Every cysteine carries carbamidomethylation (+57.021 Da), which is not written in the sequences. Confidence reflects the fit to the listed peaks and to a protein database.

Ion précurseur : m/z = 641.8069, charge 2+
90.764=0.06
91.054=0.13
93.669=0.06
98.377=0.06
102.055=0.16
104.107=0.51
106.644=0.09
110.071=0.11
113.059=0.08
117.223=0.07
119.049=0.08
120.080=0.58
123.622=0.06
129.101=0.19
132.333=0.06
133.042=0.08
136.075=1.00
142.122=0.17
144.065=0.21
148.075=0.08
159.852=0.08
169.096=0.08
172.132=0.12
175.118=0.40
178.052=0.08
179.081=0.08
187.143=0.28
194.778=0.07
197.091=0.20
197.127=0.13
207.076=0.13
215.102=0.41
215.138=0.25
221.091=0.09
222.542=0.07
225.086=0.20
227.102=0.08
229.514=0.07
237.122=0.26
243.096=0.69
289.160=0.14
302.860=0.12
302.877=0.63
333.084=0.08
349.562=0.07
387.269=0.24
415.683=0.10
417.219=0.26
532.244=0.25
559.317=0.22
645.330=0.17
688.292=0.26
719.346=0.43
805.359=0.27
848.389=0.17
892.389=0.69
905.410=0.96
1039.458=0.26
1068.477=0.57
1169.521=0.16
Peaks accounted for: 175.12: y1 +R, 387.27: y3 +VL, 559.32: y5 +GD, 719.35: y6 +C, 848.39: y7 +Q(deam), 905.41: y8 +G, 1068.48: y9 +Y, 1169.52: y10 +T, 215.14: b2 +IT, 197.13: b2-H2O, 187.14: a2, 333.08: int CGD, 133.04: immonium C(cam), 136.08: immonium Y
Peptide candidates:
1) ITYGQ(deam)CGDVLR 99%
Modifications: deamidation on Q5
Elemental formula: C54H87N15O19S
Precursor error: -2.4 ppm
Explained intensity: 36%
Bonds covered: 8 of 10
Precursor neutral mass: 1281.599 Da

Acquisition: The sample is from Mus musculus. Sample details: treatment: anti-DBT antibody pull-down. Protein digestion was performed with trypsin. Instrument = Q Exactive; fragmentation = HCD.